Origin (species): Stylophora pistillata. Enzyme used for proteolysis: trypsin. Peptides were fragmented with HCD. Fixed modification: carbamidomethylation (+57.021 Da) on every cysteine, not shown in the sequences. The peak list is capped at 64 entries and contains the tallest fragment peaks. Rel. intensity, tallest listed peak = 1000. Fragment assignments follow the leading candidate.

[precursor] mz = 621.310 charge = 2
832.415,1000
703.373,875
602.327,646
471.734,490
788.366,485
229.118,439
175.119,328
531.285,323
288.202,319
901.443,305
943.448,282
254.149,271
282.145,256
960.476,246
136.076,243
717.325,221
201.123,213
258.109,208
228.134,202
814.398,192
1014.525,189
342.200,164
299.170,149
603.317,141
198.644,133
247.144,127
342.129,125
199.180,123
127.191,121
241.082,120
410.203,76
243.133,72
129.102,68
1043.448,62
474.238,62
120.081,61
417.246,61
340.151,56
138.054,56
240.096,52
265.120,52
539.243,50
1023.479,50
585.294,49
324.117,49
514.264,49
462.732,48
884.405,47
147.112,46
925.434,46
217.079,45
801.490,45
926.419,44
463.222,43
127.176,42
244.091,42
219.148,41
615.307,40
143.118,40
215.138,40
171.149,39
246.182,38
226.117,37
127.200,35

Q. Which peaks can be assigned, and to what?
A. y7 = 832.415, y6 = 703.373, y5 = 602.327, y8-H2O 2+ = 471.734, y1 = 175.119, y4 = 531.285, y2 = 288.202, y8-NH3 = 943.448, a3 = 254.149, b3 = 282.145, y8 = 960.476, int(QE) = 258.109, int(VQ) = 228.134, y7-H2O = 814.398, int(AVQ) = 299.170, b4 = 410.203, int(EL) = 243.133, y3 = 417.246, int(QE-H2O) = 240.096, b3-NH3 = 265.120, b5 = 539.243, y5-NH3 = 585.294, y4-NH3 = 514.264, int(NE) = 244.091, int(EL-CO) = 215.138

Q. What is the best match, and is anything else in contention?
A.
  [-17.0265]-QAVQETANELR | near certain
Another precursor seems to contribute: VEIIANEQGNR (2+, m/z 621.83): b2 = 229.118, b3 = 342.200, y4 = 474.238, y6 = 717.325, y7 = 788.366, y8 = 901.443